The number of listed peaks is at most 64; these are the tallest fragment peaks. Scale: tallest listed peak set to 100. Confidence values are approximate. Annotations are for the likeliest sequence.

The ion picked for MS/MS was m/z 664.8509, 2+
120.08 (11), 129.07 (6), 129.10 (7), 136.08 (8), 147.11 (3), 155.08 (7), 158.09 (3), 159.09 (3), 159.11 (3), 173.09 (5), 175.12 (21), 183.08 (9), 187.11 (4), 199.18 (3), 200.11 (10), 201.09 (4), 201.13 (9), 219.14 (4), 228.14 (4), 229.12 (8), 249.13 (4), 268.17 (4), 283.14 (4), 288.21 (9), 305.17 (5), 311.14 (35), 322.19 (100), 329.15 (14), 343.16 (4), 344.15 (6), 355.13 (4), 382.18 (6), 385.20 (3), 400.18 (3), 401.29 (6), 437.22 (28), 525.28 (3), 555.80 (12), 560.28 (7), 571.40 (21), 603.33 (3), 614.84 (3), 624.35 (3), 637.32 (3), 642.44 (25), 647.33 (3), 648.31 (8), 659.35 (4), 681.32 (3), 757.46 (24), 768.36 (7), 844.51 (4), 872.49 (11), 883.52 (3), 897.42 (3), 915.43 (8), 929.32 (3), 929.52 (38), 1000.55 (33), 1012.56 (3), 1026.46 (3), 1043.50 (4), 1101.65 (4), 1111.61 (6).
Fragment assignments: y1 +R (175.12), y2 +L (288.21), y3 +L (401.29), y5 +GL (571.40), y6 +A (642.44), y7 +N[Deamidated] (757.46), y8 +D (872.49), y9 +G (929.52), y10 +A (1000.55), b2 +EA (201.09), b3 +Q (329.15), b4 +A (400.18), y1-NH3 (158.09), y11-H2O^2+ (555.80), b2-H2O (183.08), b3-H2O (311.14), b4-H2O (382.18), a2 (173.09), internal AG (129.07), internal AQ (200.11)
Candidate peptides:
1) EAQAGDN[Deamidated]AGLLLR	almost certain, 99%
Molecular formula: C55H93N17O21; Matched intensity: 48%; Cleavages seen: 10 of 12

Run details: Cleavage enzyme: trypsin. The instrument was Orbitrap Fusion, and the fragmentation method was HCD.